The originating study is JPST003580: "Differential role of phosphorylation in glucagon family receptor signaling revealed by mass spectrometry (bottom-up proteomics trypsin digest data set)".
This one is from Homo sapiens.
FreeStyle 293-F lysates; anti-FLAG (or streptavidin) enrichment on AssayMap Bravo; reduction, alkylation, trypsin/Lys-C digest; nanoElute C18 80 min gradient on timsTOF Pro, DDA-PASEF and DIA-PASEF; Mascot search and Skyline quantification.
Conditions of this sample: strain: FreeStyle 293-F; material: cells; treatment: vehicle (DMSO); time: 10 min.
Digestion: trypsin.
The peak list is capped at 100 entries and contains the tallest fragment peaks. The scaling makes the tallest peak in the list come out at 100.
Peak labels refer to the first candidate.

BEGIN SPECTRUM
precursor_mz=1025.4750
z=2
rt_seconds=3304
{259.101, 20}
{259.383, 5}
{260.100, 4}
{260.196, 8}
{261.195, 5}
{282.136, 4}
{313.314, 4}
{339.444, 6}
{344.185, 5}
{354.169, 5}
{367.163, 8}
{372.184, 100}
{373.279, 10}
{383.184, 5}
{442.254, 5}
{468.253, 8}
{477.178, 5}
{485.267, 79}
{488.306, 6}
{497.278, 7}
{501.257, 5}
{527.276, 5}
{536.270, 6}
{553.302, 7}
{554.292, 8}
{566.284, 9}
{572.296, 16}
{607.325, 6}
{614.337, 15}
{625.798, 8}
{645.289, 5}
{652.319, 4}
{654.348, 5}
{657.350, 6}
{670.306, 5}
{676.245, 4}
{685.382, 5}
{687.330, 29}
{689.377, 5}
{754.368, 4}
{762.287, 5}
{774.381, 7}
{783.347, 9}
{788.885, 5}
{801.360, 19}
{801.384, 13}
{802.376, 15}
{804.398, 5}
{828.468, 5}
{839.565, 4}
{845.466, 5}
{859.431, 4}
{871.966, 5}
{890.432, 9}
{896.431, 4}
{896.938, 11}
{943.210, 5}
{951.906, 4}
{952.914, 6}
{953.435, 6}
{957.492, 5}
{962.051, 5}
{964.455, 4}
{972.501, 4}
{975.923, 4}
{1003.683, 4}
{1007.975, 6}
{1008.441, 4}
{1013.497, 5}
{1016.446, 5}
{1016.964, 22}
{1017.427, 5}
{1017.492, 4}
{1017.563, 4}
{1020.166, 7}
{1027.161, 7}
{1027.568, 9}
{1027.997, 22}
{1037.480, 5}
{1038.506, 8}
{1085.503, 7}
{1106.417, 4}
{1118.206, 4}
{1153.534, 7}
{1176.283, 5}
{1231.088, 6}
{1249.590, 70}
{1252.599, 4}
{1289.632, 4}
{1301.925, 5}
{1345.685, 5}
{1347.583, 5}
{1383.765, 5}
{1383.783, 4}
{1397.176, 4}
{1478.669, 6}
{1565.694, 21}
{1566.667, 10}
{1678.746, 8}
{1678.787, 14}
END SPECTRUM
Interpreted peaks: 259.101 (b2), 260.196 (y2), 372.184 (b3), 373.279 (y3), 468.253 (b4-NH3), 485.267 (b4), 488.306 (y4), 554.292 (b5-H2O), 572.296 (b5), 670.306 (b6-NH3), 687.330 (b6), 783.347 (y14++), 801.384 (b7), 890.432 (y8), 896.431 (y16++), 1016.964 (parent-NH3++), 1249.590 (y11), 1478.669 (y13), 1565.694 (y14), 1678.787 (y15)
Proposed peptide: (+57.02)-SNILSDNPDFSDEADIIK
P(correct): 0.70